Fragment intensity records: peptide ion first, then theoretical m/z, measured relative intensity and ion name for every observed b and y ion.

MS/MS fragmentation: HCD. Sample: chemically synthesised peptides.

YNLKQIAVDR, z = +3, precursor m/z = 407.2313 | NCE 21
389.214	100 "y3+"
460.251	92 "y4+"
528.812	64 "y9++"
471.790	42 "y8++"
647.351	34 "b5+"
278.114	24 "b2+"
290.146	21 "y2+"
573.336	18 "y5+"
415.248	17 "y7++"
701.394	15 "y6+"
175.119	13 "y1+"
760.435	13 "b6+"
519.293	11 "b4+"
230.629	8 "y4++"
391.198	7 "b3+"
195.111	6 "y3++"
416.240	6 "b7++"
324.179	5 "b5++"
380.721	5 "b6++"
831.472	4 "b7+"
287.171	3 "y5++"
829.489	2 "y7+"

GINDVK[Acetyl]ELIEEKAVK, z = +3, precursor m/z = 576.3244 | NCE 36
703.398	100 "y6+"
816.483	98 "y7+"
147.113	95 "y1+"
1058.609	87 "y9+"
929.567	84 "y8+"
171.113	74 "b2+"
614.861	73 "y10++"
317.218	72 "y3+"
1228.715	61 "y10+"
574.356	44 "y5+"
499.251	41 "b5+"
445.313	39 "y4+"
246.181	34 "y2+"
664.395	24 "y11++"
741.396	21 "b13++"
778.930	21 "y13++"
400.183	11 "b4+"
408.745	10 "y7++"
285.156	8 "b3+"
721.909	8 "y12++"
335.182	6 "b6++"

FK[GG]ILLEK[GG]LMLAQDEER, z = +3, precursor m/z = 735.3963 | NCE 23
747.327	100 "y6+"
729.431	92 "b10++"
860.411	82 "y7+"
991.451	63 "y8+"
672.889	52 "b9++"
907.988	52 "y14++"
676.290	44 "y5+"
607.369	43 "b8++"
764.950	36 "b11++"
851.446	29 "y13++"
390.214	25 "b2+"
550.827	22 "b7++"
503.298	21 "b3+"
616.382	21 "b4+"
858.508	20 "b6+"
1104.535	20 "y9+"
673.840	16 "y10++"
548.231	15 "y4+"
794.904	15 "y12++"
496.229	11 "y8++"
738.362	10 "y11++"
828.979	10 "b12++"
304.162	9 "y2+"
886.492	8 "b13++"
175.119	7 "y1+"
433.204	7 "y3+"
552.771	6 "y9++"
951.014	6 "b14++"
1100.646	6 "b7+"
1213.730	6 "b8+"
430.709	5 "y7++"
1015.535	4 "b15++"

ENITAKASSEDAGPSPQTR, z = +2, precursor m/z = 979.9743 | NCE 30
1302.592	100 "y13+"
1231.555	70 "y12+"
813.421	53 "y8+"
244.093	37 "b2+"
1430.687	36 "y14+"
801.890	34 "y16++"
1144.523	33 "y11+"
728.394	29 "b7+"
928.448	24 "y9+"
501.278	23 "y4+"
742.384	23 "y7+"
1501.724	23 "y15+"
715.847	22 "y14++"
751.366	21 "y15++"
357.177	15 "b3+"
458.225	15 "b4+"
858.432	14 "y17++"
1057.491	14 "y10+"
1602.772	12 "y16+"
685.363	7 "y6+"
1146.527	7 "b11+"
529.262	6 "b5+"
915.453	5 "y18++"
175.119	4 "y1+"
276.167	4 "y2+"

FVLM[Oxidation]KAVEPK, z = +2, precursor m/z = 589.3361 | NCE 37
244.166	100 "y2+"
247.144	50 "b2+"
671.409	27 "y6+"
147.113	20 "y1+"
543.314	19 "y5+"
931.528	13 "y8+"
360.228	12 "b3+"
466.268	11 "y8++"
818.444	11 "y7+"
409.726	8 "y7++"
472.277	7 "y4+"
373.208	6 "y3+"
706.396	6 "b6+"
507.264	5 "b4+"
336.208	3 "y6++"
515.802	3 "y9++"
805.464	3 "b7+"
635.359	2 "b5+"
934.507	2 "b8+"

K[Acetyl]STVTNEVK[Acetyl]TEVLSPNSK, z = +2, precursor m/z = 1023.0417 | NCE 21
532.273	100 "y5+"
445.241	87 "y4+"
1587.822	60 "y14+"
1144.621	50 "y10+"
974.515	40 "y9+"
645.357	36 "y6+"
1513.811	35 "b13+"
1243.689	28 "y11+"
1600.843	27 "b14+"
1486.775	24 "y13+"
744.425	22 "y7+"
1400.727	21 "b12+"
458.261	19 "b4+"
901.463	19 "b8+"
802.394	18 "b7+"
873.468	16 "y8+"
1071.568	15 "b9+"
1372.732	13 "y12+"
894.473	12 "y16++"
1301.658	12 "b11+"
1686.891	11 "y15+"
1787.938	11 "y16+"
1172.616	6 "b10+"
258.145	5 "b2+"
359.193	5 "b3+"
673.352	5 "b6+"

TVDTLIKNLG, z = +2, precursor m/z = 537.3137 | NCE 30
201.123	100 "b2+"
873.504	88 "y8+"
431.261	58 "y4+"
544.345	47 "y5+"
443.256	33 "b8++"
316.150	32 "b3+"
885.504	28 "b8+"
758.477	21 "y7+"
657.429	19 "y6+"
417.198	15 "b4+"
530.282	10 "b5+"
189.123	9 "y2+"
303.166	9 "y3+"
643.366	6 "b6+"
771.461	5 "b7+"
386.234	2 "b7++"

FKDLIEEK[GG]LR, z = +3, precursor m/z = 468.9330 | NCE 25
659.383	100 "y4+"
788.426	100 "y5+"
530.341	67 "y3+"
504.282	56 "b4+"
288.203	53 "y2+"
617.366	53 "b5+"
629.362	41 "y9++"
394.717	25 "y5++"
451.259	24 "y6++"
175.119	21 "y1+"
746.408	21 "b6+"
276.171	18 "b2+"
565.314	18 "y8++"
330.195	16 "y4++"
391.198	16 "b3+"
373.708	11 "b6++"
265.674	10 "y3++"
901.510	7 "y6+"
559.298	6 "b8++"
309.186	5 "b5++"
438.229	4 "b7++"
507.801	4 "y7++"
615.840	4 "b9++"
875.451	4 "b7+"